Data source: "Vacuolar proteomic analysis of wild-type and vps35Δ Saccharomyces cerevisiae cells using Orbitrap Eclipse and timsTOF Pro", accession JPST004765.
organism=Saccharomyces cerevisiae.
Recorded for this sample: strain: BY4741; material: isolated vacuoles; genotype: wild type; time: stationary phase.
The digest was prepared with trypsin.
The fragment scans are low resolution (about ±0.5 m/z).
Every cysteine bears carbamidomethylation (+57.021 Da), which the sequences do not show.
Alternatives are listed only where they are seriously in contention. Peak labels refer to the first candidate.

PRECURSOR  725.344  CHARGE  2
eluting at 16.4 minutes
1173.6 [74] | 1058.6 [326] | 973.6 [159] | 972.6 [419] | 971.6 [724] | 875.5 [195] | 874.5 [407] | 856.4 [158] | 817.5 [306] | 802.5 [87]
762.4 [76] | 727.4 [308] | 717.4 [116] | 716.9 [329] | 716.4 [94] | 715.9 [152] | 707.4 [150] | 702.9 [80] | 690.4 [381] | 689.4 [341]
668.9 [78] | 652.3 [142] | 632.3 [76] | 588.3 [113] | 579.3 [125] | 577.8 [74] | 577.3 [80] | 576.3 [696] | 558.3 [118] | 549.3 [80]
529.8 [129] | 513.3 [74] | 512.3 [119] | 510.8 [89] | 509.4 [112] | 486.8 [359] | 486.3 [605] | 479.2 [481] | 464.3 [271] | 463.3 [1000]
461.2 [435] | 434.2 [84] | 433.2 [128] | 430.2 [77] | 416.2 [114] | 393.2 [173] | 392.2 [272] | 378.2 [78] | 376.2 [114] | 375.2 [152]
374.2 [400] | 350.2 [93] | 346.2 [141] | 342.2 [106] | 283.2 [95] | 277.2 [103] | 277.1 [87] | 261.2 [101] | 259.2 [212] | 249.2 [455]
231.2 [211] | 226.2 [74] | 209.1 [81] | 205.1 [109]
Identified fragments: 261.2 is y_2, 376.2 is y_3, 463.3 is y_4, 576.3 is y_5, 689.4 is y_6, 817.5 is y_7, 874.5 is y_8, 971.6 is y_9, 486.3 is y_9^2, 1058.6 is y_10, 529.8 is y_10^2, 1173.6 is y_11, 277.2 is b_2, 392.2 is b_3, 479.2 is b_4, 259.2 is b_2-H2O, 374.2 is b_3-H2O, 461.2 is b_4-H2O, 558.3 is b_5-H2O, 856.4 is b_8-H2O, 249.2 is a_2, 716.4 is precursor-H2O^2, 464.3 is y_4 M+1, 577.3 is y_5 M+1, 875.5 is y_8 M+1, 972.6 is y_9 M+1
Best hit: EFDSPGQLLSDNK (confidence 99%)
PTMs: none; Chemical formula: C62H96N16O24; Calculated monoisotopic mass: 1448.6783 Da; Intensity explained: 63%; Bonds covered: 10 of 12; From protein: Metal resistance protein YCF1 (YCF1, P39109); Position in protein: 1487-1499; Termini: one end was not made by the enzyme; Order taken from the database: E1-F2, N12-K13